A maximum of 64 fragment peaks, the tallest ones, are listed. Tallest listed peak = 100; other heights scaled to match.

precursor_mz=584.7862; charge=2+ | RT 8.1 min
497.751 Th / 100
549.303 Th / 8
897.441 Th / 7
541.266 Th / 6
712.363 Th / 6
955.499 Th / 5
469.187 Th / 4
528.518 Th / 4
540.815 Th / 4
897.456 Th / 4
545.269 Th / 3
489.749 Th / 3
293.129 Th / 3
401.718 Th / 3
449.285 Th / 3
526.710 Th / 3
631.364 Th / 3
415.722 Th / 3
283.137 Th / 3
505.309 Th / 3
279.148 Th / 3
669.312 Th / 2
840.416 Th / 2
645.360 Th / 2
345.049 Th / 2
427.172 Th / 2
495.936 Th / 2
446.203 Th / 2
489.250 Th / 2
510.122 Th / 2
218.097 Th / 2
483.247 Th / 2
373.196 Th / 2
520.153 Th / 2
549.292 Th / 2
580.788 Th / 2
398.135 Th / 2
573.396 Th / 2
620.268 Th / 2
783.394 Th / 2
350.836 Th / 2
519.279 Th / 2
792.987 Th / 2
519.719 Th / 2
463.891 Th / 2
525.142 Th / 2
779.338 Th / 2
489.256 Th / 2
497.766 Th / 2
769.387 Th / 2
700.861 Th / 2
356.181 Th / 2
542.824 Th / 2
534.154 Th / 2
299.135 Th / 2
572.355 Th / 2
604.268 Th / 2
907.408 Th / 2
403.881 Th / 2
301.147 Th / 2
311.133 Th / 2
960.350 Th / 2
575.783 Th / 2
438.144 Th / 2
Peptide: SSPGGAYVTRSS
Reliability: 0.99
Lower-ranked matches: none found
Modifications: none
Elemental formula: C48H77N15O19
Backbone bonds with an ion: 7 of 11
Taxon: Mus musculus
Precursor neutral mass: 1167.558 Da
Stretches of unproven order: V8-S12
Interpreted peaks: 299.14 internal SPGG | 311.13 b_4-18 | 446.20 internal PGGAY | 497.75 y_10^2+ | 541.27 y_11^2+ | 545.27 internal PGGAYV | 549.30 y_5 | 575.78 parent-18^2+ | 620.27 b_7 | 712.36 y_6 | 783.39 y_7 | 840.42 y_8 | 897.44 y_9

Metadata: Organism of origin: Mus musculus. No digest: the peptides were measured without adding a protease. MS used: timsTOF HT.